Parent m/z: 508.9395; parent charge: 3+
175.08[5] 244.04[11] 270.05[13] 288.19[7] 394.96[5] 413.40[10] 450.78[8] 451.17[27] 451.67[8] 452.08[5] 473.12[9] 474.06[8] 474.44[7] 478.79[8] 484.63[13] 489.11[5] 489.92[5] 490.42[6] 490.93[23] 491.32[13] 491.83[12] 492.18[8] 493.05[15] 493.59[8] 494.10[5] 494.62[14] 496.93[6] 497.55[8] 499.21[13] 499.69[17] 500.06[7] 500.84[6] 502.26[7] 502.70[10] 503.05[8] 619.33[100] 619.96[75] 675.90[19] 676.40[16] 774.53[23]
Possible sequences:
1. SSLPEVEASPPAGKR: low
Precursor neutral mass: 1523.797 Da
Matched peaks:
y12++: 619.33
b3: 288.19
b9++: 450.78
b10++: 499.69
b3-H2O: 270.05
b10-H2O++: 490.42
y12+++ or y4-H2O: 413.40
y13++ or b14++: 675.90
p-H2O+++: 503.05

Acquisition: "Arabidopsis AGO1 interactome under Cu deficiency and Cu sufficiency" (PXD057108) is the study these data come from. The biological material was derived from Arabidopsis thaliana. The study searches for proteins interacting with ARGONAUTE 1 (AGO1) in Arabidopsis seedlings grown under copper deficiency or copper sufficiency. Twin-Strep-tagged AGO1 complexes from independent transgenic lines were affinity purified and identified by tandem MS, with a TST-GFP line as a control for nonspecific binding. Protease used: trypsin. Spectra were acquired by CID fragmentation; the instrument was Orbitrap Fusion. MS2 resolution: low (0.5 m/z tolerance).